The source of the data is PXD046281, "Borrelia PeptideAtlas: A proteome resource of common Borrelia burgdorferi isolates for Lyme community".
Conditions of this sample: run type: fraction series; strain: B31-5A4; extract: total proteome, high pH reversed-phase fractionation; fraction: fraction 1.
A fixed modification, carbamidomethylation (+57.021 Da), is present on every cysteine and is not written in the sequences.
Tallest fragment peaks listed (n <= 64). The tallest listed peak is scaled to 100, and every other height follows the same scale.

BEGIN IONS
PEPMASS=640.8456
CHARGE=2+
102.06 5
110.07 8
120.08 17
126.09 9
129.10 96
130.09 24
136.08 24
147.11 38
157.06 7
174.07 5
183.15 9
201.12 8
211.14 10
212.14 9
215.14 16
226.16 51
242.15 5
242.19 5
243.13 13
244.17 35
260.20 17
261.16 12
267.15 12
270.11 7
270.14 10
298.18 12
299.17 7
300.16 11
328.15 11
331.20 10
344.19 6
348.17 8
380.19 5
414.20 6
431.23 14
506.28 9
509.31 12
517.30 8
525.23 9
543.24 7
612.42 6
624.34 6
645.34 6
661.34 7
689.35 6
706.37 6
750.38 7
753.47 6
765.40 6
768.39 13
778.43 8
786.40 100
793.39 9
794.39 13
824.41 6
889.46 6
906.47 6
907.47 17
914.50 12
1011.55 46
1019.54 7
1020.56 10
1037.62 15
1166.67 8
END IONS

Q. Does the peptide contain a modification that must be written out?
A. Yes, modified as follows: acetylation on the N-terminus.

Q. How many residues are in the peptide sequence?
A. Length: 12 residues.

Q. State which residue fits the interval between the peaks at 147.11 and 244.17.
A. Measured gap 97.06 versus residue mass 97.05: a match to proline (P).

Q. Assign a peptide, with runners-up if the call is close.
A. {"(ac)-NLPKPGDVSSPK": "99%"}

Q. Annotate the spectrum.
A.
  129.10 y1-H2O
  130.09 y1-NH3
  147.11 y1
  157.06 b1
  226.16 y2-H2O
  242.15 a2
  244.17 y2
  270.11 int PGD
  270.14 b2
  331.20 y3
  506.28 y10^2+
  517.30 y5
  543.24 int PGDVSS
  689.35 y7
  768.39 y8-H2O
  786.40 y8
  914.50 y9
  1011.55 y10

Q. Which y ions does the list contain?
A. y1, y2, y3, y5, y7, y8, y9 and y10.